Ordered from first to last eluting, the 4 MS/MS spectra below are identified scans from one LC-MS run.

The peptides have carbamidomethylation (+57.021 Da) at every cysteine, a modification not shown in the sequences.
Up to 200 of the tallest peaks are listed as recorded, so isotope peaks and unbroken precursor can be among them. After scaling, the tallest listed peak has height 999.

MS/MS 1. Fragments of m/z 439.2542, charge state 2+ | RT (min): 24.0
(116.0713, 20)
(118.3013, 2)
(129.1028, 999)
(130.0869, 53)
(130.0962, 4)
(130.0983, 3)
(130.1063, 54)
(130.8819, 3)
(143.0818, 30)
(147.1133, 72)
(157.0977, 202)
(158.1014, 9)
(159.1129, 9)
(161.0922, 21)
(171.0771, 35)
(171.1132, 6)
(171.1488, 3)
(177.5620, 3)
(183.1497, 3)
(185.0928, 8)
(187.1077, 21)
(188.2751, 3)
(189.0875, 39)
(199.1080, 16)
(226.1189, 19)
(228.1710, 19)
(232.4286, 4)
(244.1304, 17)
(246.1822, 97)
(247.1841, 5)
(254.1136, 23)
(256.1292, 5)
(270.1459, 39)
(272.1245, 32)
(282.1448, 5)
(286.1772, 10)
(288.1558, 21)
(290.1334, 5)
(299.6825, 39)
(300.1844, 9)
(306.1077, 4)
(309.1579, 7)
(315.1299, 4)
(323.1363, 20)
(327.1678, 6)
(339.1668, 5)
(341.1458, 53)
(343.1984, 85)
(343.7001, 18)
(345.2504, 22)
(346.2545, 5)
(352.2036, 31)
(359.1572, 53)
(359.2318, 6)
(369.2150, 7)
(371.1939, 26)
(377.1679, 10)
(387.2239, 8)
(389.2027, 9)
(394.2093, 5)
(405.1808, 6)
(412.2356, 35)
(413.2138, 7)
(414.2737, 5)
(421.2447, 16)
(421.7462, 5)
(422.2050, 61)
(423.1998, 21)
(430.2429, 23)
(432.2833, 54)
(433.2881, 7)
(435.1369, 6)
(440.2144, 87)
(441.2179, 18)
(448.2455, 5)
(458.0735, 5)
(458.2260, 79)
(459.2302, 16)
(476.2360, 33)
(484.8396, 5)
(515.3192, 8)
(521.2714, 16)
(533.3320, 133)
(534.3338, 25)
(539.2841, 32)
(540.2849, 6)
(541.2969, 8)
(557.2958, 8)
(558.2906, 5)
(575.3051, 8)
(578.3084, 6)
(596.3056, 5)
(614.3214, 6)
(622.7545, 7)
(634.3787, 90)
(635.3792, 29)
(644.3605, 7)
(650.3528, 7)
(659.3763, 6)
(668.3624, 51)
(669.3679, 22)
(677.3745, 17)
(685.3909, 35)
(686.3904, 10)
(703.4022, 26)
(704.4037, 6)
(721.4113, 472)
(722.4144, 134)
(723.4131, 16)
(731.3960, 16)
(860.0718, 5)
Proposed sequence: GVSTTSVVK
Probability: 99%
Backbone bonds with an ion: 7 of 8
Measured neutral mass: 876.494 Da
Order taken from the database: G1-V2
Marked peaks:
129.1028	a2
721.4113	y7
157.0977	b2
722.4144	y7 iso1
533.3320	y5
246.1822	y2
634.3787	y6
147.1133	y1
432.2833	y4
130.0869	y1-17
189.0875	int ST
270.1459	int VST-18
171.0771	int ST-18
272.1245	int STT-18
352.2036	y7-18^2
635.3792	y6 iso1
703.4022	y7-18
534.3338	y5 iso1
345.2504	y3
161.0922	int ST-28
288.1558	int VST
187.1077	int VS
226.1189	b3-18
228.1710	y2-18
244.1304	b3
731.3960	b8
723.4131	y7 iso2
286.1772	int SVV
377.1679	int STTS
389.2027	int VSTT
158.1014	b2 iso1
159.1129	int VS-28
387.2239	int TSVV
515.3192	y5-18
433.2881	y4 iso1
704.4037	y7-18 iso1
614.3214	b7-18
327.1678	b4-18
290.1334	int STT
346.2545	y3 iso1
247.1841	y2 iso1
414.2737	y4-18

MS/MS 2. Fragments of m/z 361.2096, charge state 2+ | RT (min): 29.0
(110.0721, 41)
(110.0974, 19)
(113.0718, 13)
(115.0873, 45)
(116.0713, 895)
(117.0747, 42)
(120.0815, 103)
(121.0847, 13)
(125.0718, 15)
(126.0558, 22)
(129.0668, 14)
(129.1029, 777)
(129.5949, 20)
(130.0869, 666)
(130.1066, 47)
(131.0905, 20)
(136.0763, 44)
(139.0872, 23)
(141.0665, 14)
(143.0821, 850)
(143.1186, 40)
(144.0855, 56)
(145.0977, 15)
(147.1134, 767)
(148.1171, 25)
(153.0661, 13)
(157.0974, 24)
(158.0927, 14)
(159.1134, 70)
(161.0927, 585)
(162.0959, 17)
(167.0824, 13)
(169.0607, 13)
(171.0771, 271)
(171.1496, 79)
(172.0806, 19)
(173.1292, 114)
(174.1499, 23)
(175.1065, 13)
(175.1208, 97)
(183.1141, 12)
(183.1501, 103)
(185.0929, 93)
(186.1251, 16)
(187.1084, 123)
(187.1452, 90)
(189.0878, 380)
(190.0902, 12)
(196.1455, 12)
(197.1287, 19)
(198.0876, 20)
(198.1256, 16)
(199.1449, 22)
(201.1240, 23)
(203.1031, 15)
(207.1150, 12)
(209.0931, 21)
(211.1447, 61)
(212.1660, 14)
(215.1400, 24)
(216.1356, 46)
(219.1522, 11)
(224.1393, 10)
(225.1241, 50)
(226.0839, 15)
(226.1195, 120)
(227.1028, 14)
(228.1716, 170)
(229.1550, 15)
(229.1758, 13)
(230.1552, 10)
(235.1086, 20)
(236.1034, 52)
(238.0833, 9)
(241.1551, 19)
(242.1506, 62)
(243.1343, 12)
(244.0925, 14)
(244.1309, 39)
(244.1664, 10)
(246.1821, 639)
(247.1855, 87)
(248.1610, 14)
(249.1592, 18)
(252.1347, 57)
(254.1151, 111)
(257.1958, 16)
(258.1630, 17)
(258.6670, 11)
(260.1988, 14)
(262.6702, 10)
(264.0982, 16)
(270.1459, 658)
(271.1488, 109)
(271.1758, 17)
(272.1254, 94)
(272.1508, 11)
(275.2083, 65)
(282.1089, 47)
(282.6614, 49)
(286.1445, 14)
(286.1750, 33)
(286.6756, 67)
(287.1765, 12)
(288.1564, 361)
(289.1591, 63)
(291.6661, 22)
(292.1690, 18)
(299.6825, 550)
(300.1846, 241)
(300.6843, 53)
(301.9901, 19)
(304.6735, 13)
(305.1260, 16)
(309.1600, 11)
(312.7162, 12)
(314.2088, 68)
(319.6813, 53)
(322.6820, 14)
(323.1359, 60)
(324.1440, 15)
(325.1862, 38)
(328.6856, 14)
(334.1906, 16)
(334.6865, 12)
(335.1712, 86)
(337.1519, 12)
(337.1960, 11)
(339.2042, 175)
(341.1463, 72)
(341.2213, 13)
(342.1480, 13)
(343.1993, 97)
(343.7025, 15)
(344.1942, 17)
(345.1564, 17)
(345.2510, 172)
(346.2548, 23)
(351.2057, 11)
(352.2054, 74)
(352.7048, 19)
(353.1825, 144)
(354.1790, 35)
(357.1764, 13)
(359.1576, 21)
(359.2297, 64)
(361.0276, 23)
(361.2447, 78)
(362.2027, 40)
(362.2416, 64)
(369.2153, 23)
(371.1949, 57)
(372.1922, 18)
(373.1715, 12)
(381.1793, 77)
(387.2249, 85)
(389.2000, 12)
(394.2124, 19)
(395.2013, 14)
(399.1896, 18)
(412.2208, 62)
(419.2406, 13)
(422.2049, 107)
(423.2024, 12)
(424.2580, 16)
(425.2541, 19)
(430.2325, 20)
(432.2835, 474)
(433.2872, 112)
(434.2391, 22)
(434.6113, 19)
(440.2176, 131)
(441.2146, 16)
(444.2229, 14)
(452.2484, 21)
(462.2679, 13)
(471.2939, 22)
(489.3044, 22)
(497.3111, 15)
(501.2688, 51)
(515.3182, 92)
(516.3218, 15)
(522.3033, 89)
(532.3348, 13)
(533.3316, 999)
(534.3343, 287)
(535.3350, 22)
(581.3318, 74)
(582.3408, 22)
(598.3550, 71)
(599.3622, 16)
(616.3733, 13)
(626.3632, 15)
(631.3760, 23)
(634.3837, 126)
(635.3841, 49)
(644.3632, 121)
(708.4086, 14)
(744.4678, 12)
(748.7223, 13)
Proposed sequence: STTSVVK
Probability: 99%
Backbone bonds with an ion: 6 of 6
Measured neutral mass: 720.405 Da
Order taken from the database: none
Marked peaks:
533.3316	y5
129.1029	y1-18
147.1134	y1
130.0869	y1-17
270.1459	int TSV-18
246.1821	y2
161.0927	a2
432.2835	y4
189.0878	b2
288.1564	int TSV
534.3343	y5 iso1
171.0771	b2-18
345.2510	y3
228.1716	y2-18
634.3837	y6
433.2872	y4 iso1
271.1488	int TSV-18 iso1
272.1254	b3-18
515.3182	y5-18
247.1855	y2 iso1
387.2249	int TSVV
352.2054	parent-18^2
289.1591	int TSV iso1
635.3841	y6 iso1
130.1066	y1-18 iso1
286.1750	int SVV
148.1171	y1 iso1
346.2548	y3 iso1
535.3350	y5 iso2
359.1576	b4-18
131.0905	y1-17 iso1
172.0806	b2-18 iso1
352.7048	parent-18^2 iso1
162.0959	a2 iso1
258.1630	y5-18^2
516.3218	y5-18 iso1
229.1550	y2-17
616.3733	y6-18
229.1758	y2-18 iso1
190.0902	b2 iso1
287.1765	int SVV iso1
272.1508	int TSV-18 iso2
258.6670	y5-18^2 iso1

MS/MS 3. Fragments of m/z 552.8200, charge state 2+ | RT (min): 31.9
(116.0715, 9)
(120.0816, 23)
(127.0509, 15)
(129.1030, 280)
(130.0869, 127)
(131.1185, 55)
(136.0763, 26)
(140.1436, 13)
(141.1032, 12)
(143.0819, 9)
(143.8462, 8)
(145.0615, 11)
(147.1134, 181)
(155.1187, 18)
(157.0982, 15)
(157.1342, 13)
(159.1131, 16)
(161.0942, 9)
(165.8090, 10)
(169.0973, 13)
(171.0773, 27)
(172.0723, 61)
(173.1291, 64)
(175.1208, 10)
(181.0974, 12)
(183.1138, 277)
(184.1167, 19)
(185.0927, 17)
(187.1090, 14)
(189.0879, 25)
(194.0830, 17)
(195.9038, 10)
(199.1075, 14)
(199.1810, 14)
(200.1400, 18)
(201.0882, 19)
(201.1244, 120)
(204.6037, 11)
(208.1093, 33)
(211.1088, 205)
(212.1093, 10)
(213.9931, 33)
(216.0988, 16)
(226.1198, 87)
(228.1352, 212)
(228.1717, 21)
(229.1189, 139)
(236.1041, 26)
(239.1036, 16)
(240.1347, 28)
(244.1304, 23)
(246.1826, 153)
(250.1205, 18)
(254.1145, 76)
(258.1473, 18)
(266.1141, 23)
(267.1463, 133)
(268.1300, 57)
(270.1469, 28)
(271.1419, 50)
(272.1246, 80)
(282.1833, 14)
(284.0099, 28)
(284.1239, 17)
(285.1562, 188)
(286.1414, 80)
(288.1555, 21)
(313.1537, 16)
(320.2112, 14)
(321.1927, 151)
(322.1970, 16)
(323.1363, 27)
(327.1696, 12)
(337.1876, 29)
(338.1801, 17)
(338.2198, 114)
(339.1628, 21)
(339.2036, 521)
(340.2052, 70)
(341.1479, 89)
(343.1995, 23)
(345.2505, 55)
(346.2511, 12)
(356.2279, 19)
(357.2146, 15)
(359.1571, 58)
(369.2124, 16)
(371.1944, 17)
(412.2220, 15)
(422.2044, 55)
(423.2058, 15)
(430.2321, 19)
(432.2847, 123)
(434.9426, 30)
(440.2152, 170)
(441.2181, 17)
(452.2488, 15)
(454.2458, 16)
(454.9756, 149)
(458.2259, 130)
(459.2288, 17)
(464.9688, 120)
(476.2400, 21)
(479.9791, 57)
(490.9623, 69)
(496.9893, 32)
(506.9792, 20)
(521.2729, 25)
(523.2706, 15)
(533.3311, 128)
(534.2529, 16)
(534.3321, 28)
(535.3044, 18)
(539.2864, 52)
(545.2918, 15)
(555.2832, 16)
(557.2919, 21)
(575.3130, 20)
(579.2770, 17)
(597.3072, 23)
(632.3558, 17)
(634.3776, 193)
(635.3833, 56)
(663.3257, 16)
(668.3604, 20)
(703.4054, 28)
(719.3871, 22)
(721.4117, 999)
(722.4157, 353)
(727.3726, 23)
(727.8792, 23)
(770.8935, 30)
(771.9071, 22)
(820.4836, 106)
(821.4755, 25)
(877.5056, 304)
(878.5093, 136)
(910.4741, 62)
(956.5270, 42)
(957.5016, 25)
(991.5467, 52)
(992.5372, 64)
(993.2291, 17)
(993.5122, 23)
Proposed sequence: LNGVSTTSVVK
Probability: 99%
Backbone bonds with an ion: 10 of 10
Measured neutral mass: 1103.625 Da
Order taken from the database: none
Marked peaks:
721.4117	y7
722.4157	y7 iso1
877.5056	y9
129.1030	y1-18
228.1352	b2
211.1088	b2-17
634.3776	y6
285.1562	b3
147.1134	y1
246.1826	y2
878.5093	y9 iso1
267.1463	b3-18
533.3311	y5
130.0869	y1-17
432.2847	y4
820.4836	y8
226.1198	int GVS-18
172.0723	int NG
268.1300	b3-17
635.3833	y6 iso1
345.2505	y3
991.5467	y10
271.1419	int NGV
270.1469	int VST-18
534.3321	y5 iso1
703.4054	y7-18
171.0773	int ST-18
189.0879	int ST
244.1304	int GVS
228.1717	y2-18
288.1555	int VST
200.1400	a2
555.2832	b6-17
159.1131	int VS-28
157.0982	int GV
187.1090	int VS
169.0973	int VS-18
346.2511	y3 iso1
161.0942	int ST-28

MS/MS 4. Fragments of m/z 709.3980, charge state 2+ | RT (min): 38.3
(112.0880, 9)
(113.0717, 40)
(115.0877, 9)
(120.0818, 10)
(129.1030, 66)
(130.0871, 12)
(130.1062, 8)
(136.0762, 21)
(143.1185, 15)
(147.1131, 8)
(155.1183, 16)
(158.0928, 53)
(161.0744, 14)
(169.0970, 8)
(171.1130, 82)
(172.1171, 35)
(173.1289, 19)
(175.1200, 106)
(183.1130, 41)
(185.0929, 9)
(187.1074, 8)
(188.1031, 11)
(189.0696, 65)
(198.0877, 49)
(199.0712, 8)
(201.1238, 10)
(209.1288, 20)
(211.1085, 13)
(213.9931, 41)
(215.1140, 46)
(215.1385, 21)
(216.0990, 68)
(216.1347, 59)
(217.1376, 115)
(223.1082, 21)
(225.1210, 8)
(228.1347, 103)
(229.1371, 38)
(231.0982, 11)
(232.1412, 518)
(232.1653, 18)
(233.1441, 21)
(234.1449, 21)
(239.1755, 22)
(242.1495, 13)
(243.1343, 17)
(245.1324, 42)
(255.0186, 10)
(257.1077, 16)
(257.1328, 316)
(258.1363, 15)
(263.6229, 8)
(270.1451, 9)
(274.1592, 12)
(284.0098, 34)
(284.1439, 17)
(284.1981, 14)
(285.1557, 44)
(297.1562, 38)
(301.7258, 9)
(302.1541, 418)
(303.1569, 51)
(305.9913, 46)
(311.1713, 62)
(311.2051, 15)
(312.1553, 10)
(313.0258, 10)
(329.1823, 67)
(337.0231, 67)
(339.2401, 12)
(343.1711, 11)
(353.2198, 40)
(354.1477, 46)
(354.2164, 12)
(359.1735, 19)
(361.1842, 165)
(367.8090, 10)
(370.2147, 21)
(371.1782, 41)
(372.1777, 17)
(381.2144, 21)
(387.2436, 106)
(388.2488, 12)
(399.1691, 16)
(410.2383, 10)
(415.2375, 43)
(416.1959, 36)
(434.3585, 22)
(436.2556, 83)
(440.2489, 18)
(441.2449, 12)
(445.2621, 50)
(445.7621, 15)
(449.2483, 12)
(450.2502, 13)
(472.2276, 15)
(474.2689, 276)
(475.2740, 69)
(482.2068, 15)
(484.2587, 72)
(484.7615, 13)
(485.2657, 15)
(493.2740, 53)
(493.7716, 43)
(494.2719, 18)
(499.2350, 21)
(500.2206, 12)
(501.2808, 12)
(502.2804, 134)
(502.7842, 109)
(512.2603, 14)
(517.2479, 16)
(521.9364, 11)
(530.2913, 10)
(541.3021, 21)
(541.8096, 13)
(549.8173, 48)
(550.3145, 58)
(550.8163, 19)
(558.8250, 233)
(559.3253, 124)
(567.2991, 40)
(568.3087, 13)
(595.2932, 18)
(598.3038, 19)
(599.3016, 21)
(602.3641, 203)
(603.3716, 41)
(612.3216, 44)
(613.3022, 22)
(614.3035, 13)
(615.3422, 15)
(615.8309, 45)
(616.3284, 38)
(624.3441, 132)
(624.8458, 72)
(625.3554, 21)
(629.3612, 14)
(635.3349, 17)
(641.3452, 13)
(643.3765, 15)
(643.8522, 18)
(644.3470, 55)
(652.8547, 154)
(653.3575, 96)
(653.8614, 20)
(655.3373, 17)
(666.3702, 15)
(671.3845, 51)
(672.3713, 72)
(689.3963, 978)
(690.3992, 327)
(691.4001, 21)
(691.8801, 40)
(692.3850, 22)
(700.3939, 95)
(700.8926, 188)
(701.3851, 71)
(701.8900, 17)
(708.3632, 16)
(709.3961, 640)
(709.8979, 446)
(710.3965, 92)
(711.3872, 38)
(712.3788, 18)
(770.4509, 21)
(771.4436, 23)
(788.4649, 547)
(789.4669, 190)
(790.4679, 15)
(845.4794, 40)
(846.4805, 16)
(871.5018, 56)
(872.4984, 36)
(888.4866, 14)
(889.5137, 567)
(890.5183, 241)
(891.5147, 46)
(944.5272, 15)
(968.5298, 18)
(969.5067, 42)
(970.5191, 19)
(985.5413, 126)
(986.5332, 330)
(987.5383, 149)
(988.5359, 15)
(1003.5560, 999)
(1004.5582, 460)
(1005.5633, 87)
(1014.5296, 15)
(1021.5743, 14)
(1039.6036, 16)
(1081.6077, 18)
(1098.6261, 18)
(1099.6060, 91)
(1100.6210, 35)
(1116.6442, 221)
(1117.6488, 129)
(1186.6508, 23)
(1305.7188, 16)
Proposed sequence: LGMLNTVSKIRGQ[+0.9840]
Probability: 99%
Backbone bonds with an ion: 10 of 12
Measured neutral mass: 1416.781 Da
Order taken from the database: R11-Q13
Marked peaks:
1003.5560	y9
689.3963	y6
709.3961	parent^2
889.5137	y8
788.4649	y7
1004.5582	y9 iso1
709.8979	parent^2 iso1
302.1541	b3
986.5332	y9-17
690.3992	y6 iso1
474.2689	y4
890.5183	y8 iso1
558.8250	y10^2
1116.6442	y10
602.3641	y5
789.4669	y7 iso1
361.1842	y3
652.8547	y12^2
987.5383	y9-17 iso1
502.2804	y9^2
624.3441	y11^2
1117.6488	y10 iso1
985.5413	y9-18
559.3253	y10^2 iso1
217.1376	int ML-28
502.7842	y9^2 iso1
387.2436	a4
228.1347	int LN
653.3575	y12^2 iso1
700.3939	parent-18^2
710.3965	parent^2 iso2
1099.6060	y10-17
1005.5633	y9 iso2
436.2556	y8-18^2
171.1130	b2
624.8458	y11^2 iso1
672.3713	y6-17
475.2740	y4 iso1
216.0990	int NT
329.1823	int LNT
189.0696	int GM
311.1713	int LNT-18
216.1347	int SK
550.3145	y10-17^2
871.5018	y8-18
644.3470	y12-17^2
493.2740	y9-18^2
303.1569	b3 iso1
671.3845	y6-18
445.2621	y8^2
198.0877	int NT-18
549.8173	y10-18^2
891.5147	y8 iso2
615.8309	y11-17^2
612.3216	b6-18
415.2375	b4
493.7716	y9-18^2 iso1
245.1324	int ML
183.1130	int TV-18
603.3716	y5 iso1
616.3284	y11-17^2 iso1
711.3872	b7-18
229.1371	int LN iso1
416.1959	int GMLN
872.4984	y8-18 iso1
771.4436	y7-17
613.3022	b6-17
770.4509	y7-18
691.4001	y6 iso2
653.8614	y12^2 iso2
359.1735	int MLN
173.1289	int TV-28
550.8163	y10-17^2 iso1
1098.6261	y10-18
494.2719	y9-18^2 iso2
643.8522	y12-18^2
712.3788	b7-17
284.1439	b3-18
1039.6036	b10-18
944.5272	b9
988.5359	y9-17 iso2
143.1185	a2
615.3422	y11-18^2
445.7621	y8^2 iso1
790.4679	y7 iso2
512.2603	b5-17
161.0744	int GM-28
614.3035	b6-17 iso1
274.1592	a3
388.2488	a4 iso1
343.1711	y3-18
188.1031	int NT-28
201.1238	int TV
112.0880	imm R-17
169.0970	int VS-18
187.1074	int VS

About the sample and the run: The biological source of the sample is Homo sapiens. Fragmentation was done with HCD.